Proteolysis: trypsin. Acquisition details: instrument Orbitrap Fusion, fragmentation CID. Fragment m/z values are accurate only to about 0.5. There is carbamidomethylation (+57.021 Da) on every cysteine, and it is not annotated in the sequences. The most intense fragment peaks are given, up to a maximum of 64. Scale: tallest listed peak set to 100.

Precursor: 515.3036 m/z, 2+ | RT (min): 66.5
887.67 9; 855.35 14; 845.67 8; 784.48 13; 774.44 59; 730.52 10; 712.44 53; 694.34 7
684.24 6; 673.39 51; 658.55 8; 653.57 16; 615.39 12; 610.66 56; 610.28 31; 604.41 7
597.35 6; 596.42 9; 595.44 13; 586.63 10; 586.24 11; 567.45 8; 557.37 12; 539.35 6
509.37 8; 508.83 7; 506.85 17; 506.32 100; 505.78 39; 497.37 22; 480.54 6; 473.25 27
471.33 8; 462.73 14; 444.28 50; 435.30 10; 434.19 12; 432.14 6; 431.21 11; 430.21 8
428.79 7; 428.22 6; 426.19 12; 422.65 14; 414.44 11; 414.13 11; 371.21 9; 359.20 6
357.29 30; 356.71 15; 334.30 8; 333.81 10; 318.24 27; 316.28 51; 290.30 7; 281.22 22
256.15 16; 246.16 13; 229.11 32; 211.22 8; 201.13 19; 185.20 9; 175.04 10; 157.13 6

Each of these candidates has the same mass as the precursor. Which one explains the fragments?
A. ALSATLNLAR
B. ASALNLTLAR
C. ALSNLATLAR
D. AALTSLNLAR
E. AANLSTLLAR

D fits best.

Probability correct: 99%
Fragment matches:
157.13,y1-H2O
175.04,y1
229.11,y2-NH3
246.16,y2
256.15,b3
357.29,b4
359.20,y3
426.19,b5-H2O
444.28,b5
473.25,y4
506.32,parent-H2O 2+
539.35,b6-H2O
557.37,b6
586.24,y5
673.39,y6
774.44,y7
784.48,b8
855.35,b9
887.67,y8